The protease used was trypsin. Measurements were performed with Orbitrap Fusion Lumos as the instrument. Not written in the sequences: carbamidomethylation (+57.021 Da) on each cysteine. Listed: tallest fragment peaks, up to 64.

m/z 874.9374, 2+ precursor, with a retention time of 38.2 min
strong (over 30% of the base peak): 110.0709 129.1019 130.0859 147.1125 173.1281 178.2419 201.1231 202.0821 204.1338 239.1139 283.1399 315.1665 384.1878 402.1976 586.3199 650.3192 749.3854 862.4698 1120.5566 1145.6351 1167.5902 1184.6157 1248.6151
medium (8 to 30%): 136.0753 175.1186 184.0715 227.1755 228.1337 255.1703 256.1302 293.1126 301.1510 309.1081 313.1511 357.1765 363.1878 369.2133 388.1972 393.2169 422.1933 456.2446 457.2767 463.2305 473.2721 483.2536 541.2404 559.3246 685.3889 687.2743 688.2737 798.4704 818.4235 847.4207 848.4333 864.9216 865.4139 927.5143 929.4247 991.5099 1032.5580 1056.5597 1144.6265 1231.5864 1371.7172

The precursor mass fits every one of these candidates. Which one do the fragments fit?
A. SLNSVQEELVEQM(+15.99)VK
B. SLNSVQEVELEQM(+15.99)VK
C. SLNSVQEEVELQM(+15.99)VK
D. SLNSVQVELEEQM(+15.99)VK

Choice A, SLNSVQEELVEQM(+15.99)VK. Matches among the b and y ions: 11 for A, 9 for B, 9 for C and 8 for D.

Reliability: 0.99
Matched peaks:
y1-H2O: 129.1019
y1-NH3: 130.0859
y1: 147.1125
a2: 173.1281
b2: 201.1231
int. NSV-H2O: 283.1399
int. NSV: 301.1510
b3: 315.1665
int. VQE: 357.1765
b4-H2O: 384.1878
y3: 393.2169
b4: 402.1976
y4-CH4SO: 457.2767
b5-H2O: 483.2536
y5-CH4SO: 586.3199
y5: 650.3192
y6-CH4SO: 685.3889
y6: 749.3854
y7-CH4SO: 798.4704
y7: 862.4698
y8-CH4SO: 927.5143
y8: 991.5099
y9-CH4SO: 1056.5597
y9: 1120.5566
y10-CH4SO: 1184.6157
y10-NH3: 1231.5864
y10: 1248.6151